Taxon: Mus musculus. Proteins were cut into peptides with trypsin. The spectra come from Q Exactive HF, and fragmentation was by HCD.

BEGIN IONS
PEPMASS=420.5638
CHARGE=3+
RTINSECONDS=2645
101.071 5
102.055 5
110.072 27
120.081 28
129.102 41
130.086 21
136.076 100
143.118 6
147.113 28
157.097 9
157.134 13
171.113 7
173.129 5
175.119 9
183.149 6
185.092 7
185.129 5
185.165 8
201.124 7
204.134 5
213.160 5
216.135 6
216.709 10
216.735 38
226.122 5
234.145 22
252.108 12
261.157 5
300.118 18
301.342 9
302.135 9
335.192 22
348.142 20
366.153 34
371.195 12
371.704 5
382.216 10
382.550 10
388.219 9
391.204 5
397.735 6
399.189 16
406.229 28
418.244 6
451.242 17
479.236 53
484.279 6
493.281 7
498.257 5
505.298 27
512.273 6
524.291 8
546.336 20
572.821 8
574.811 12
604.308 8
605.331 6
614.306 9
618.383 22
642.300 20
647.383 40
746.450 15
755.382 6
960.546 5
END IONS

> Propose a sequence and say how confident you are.
HNNLYLVATSK
Est. probability: 0.99
Not ruled out: nothing close

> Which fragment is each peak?
Imm-H = 110.072 | y1-H2O = 129.102 | y1-NH3 = 130.086 | Imm-Y = 136.076 | int(VA-CO) = 143.118 | y1 = 147.113 | int(VA) = 171.113 | int(LV-CO) = 185.165 | int(LV) = 213.160 | y2-H2O = 216.135 | y2 = 234.145 | b2 = 252.108 | y3 = 335.192 | b3-H2O = 348.142 | b3 = 366.153 | y7-H2O++ = 382.216 | y4-H2O = 388.219 | y4 = 406.229 | a4 = 451.242 | b4 = 479.236 | y5 = 505.298 | a5 = 614.306 | y6 = 618.383 | b5 = 642.300 | b6 = 755.382
Probable co-eluting peptide: LPSDVVTSVRGK, 3+, precursor 419.91. Ions: y2 = 204.134 | b5 = 512.273 | y5 = 546.336 | y6 = 647.383 | y7 = 746.450 | y9 = 960.546